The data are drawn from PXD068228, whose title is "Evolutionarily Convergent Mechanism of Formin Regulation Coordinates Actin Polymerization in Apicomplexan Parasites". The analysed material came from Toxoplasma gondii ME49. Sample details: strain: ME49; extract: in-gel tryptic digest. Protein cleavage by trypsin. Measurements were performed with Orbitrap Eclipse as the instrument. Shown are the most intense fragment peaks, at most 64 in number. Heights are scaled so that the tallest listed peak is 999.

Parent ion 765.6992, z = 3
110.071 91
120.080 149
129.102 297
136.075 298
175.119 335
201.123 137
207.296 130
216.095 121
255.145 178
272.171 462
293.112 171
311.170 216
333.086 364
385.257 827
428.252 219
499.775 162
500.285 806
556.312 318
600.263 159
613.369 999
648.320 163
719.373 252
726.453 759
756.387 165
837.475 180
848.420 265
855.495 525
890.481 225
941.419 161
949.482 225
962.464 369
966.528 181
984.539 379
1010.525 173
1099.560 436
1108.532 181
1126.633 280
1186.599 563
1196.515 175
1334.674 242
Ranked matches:
1. KAEVQYENM(+15.99)SDEELLDLPR 0.99
PTMs: oxidation on M9
Elemental formula: C97H155N25O37S
Theoretical neutral mass: 2294.0736 Da
Precursor error: +0.9 ppm
Protein's organism: Toxoplasma gondii
Labelled peaks: 613.369 (y(5)), 385.257 (y(3)), 500.285 (y(4)), 726.453 (y(6)), 1186.599 (y(10)), 855.495 (y(7)), 272.171 (y(2)), 1099.560 (y(9)), 984.539 (y(8)), 962.464 (b(8)), 175.119 (y(1)), 556.312 (b(5)), 136.075 (Imm-Y), 848.420 (b(7)), 719.373 (b(6)), 428.252 (b(4)), 311.170 (b(3)-H2O), 966.528 (y(8)-H2O), 837.475 (y(7)-H2O), 255.145 (y(2)-NH3), 1196.515 (b(10)), 293.112 (internal-YE)